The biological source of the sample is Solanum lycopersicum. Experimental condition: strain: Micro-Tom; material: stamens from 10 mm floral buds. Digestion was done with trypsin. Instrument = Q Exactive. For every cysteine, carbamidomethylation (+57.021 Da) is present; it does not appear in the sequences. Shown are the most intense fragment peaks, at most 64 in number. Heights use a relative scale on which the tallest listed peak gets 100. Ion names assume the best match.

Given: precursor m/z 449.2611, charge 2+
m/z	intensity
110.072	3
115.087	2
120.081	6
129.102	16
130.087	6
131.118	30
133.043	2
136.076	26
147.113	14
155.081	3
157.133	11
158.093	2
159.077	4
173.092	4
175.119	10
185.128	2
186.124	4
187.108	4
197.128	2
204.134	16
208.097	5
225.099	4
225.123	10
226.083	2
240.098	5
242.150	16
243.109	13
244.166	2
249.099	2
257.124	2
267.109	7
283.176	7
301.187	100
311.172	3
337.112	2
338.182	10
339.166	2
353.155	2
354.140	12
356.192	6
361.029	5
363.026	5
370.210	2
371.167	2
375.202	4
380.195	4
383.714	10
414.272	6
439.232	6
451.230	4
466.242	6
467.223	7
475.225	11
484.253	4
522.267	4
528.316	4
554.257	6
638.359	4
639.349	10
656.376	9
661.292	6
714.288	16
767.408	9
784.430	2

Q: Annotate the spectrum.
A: y1 +K (147.113), y2 +G (204.134), y3 +P (301.187), y4 +I (414.272), y5 +N (528.316), y6 +Q (656.376), y7 +Q (784.430), b2 +LQ (242.150), b3 +Q (370.210), b4 +N (484.253), y1-H2O (129.102), y1-NH3 (130.087), y2-H2O (186.124), y2-NH3 (187.108), y3-H2O (283.176), y6-NH3 (639.349), y7-NH3 (767.408), b2-NH3 (225.123), b4-H2O (466.242), b4-NH3 (467.223), int PG (155.081), int QN (243.109), int QQ (257.124), int QNI (356.192), int QQN (371.167)

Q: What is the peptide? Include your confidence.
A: LQQNIPGK
ID confidence: 99%
Alternative assignments: none
Probably mixed in: EHIAAYGEGNER (3+), giving y1 (175.119), b2 (267.109), b3 (380.195), b4 (451.230), y4 (475.225), b5 (522.267), y6 (661.292)